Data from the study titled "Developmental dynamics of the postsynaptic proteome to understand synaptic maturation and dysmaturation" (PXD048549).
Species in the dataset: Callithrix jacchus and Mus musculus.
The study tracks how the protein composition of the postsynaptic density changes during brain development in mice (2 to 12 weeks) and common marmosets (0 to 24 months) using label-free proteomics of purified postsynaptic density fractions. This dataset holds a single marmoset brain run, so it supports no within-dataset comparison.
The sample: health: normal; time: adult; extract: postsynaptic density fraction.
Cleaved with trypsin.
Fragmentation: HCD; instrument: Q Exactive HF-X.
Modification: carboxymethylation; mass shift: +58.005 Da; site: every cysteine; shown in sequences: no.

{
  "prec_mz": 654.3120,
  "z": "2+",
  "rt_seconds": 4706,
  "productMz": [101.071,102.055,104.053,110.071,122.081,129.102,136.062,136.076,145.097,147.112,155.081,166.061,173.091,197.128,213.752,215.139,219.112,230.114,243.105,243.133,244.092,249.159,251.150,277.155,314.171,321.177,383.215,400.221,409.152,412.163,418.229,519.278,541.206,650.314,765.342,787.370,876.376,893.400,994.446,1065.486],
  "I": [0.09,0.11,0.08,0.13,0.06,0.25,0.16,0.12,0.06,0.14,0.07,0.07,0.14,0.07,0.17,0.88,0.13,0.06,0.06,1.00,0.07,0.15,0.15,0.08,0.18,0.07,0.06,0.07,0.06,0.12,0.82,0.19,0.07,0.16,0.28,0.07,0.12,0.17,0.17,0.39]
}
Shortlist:
  LEATQDMTPSSK | 0.99
Mods: none
Intensity explained: 76%
Source protein: Microtubule-associated protein (MAP2, A0A2R8P7U8)
Taxon: Callithrix jacchus
Observed mass: 1306.609 Da
Stretches of unproven order: L1-E2
Labelled peaks: 243.133 [b2+]; 215.139 [a2+]; 418.229 [y4+]; 1065.486 [y10+]; 765.342 [y7+]; 129.102 [y1-H2O+]; 519.278 [y5+]; 314.171 [b3+]; 994.446 [y9+]; 893.400 [y8+]; 650.314 [y6+]; 173.091 [int(AT)]; 147.112 [y1+]; 876.376 [y8-NH3+]; 102.055 [imm. E]; 101.071 [imm. Q]; 104.053 [imm. M]; 244.092 [int(QD)]; 321.177 [y3+]; 155.081 [int(AT-H2O)]; 400.221 [y4-H2O+]; 230.114 [int(TQ)]; 145.097 [int(AT-CO)]